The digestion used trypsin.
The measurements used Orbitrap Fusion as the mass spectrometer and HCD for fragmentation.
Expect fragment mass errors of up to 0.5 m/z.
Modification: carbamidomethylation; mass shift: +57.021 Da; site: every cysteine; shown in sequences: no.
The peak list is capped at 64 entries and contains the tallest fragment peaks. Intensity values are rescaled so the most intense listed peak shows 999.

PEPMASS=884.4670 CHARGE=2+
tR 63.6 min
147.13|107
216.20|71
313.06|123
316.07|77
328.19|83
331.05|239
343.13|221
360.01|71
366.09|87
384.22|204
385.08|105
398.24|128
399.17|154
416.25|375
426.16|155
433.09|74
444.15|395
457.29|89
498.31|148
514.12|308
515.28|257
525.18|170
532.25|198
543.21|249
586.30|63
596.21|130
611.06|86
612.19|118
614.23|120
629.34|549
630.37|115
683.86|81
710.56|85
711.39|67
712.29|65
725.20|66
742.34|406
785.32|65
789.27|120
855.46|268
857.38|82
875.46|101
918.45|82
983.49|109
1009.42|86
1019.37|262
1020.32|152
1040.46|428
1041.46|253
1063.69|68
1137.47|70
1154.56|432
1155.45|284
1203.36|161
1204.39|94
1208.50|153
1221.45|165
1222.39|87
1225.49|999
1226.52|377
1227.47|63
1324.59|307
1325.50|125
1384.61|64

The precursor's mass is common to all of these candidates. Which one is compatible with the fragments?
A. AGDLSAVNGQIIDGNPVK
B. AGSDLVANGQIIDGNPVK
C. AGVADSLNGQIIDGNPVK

Answer: B
Per candidate, the matched b and y ions number 15 for A, 18 for B and 12 for C.

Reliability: high, 99%
Interpreted peaks:
y12 1225.49
y6 629.34
y11 1154.56
y10 1040.46
y7 742.34
b5 444.15
y12 isotope 1226.52
y5 514.12
y13 1324.59
y11 isotope 1155.45
y8 855.46
y10 isotope 1041.46
b6 543.21
b4 331.05
y3 343.13
b6-18 525.18
b5-18 426.16
b7-18 596.21
y13 isotope 1325.50
b4-18 313.06
b7 614.23
y6-17 612.19
y6 isotope 630.37
y9 983.49
y1 147.13
precursor-18^2 875.46
y4 457.29
b11-17 1009.42
b3 216.20
y11-17 1137.47
y7-17 725.20
b9 785.32
a7 586.30